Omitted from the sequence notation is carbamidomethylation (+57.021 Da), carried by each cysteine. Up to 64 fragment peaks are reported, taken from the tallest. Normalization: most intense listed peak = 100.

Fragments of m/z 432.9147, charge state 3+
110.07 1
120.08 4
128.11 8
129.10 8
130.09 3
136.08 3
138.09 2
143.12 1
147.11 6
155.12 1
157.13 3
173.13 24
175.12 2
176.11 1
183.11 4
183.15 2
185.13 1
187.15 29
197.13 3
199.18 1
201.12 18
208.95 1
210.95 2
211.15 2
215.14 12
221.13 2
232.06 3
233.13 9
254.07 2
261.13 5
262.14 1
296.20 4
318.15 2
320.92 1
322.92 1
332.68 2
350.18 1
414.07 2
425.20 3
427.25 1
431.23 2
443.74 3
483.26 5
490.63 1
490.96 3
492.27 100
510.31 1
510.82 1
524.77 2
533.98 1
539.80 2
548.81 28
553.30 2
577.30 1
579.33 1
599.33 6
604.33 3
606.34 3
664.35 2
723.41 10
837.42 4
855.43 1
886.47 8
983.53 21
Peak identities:
147.11: y1 +K
262.14: y2 +D
425.20: y3 +Y
553.30: y4 +K
723.41: y6 +GI
886.47: y7 +Y
443.74: y7^2
983.53: y8 +P
492.27: y8^2
548.81: y9^2 +I
599.33: y10^2 +T
201.12: b2 +VT
129.10: y1-H2O
130.09: y1-NH3
483.26: y8-H2O^2
539.80: y9-H2O^2
183.11: b2-H2O
296.20: b3-H2O
173.13: a2
183.15: internal IP-CO
187.15: internal TI-CO
197.13: internal TI-H2O
211.15: internal IP
215.14: internal TI
233.13: internal PY-CO
261.13: internal PY
318.15: internal PYG
431.23: internal IPYG
136.08: imm(Y)
Assignment: VTIPYGIKYDK
Posterior probability: 99%
Explained intensity: 82%
Neutral mass: 1295.722 Da

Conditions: The sample under study is from Homo sapiens. Digested with trypsin. The technique used to fragment the peptides was HCD.